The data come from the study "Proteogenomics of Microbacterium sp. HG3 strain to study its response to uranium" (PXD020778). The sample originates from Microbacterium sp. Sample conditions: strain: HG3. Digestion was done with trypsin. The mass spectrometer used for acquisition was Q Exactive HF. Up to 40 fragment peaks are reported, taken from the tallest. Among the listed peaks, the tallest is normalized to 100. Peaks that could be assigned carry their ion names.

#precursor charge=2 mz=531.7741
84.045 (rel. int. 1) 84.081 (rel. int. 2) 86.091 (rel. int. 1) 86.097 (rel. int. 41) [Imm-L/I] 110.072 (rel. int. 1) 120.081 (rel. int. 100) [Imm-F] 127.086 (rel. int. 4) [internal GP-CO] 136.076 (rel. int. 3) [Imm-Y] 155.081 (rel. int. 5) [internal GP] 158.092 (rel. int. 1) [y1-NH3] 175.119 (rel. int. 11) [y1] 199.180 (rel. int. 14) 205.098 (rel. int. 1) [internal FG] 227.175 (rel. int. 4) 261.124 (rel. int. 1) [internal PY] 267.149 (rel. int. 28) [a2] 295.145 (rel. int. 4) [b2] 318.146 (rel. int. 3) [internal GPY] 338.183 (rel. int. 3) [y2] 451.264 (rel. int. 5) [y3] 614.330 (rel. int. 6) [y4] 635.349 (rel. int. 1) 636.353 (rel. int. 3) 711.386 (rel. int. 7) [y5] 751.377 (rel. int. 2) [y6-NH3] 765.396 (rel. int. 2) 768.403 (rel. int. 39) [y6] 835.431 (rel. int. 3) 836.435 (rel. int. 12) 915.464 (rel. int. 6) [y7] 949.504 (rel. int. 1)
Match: FFGPYLYR (0.99)
Modifications: none; Calculated monoisotopic mass: 1061.5335 Da; Precursor error: +0.2 ppm; Order not shown by the fragments: none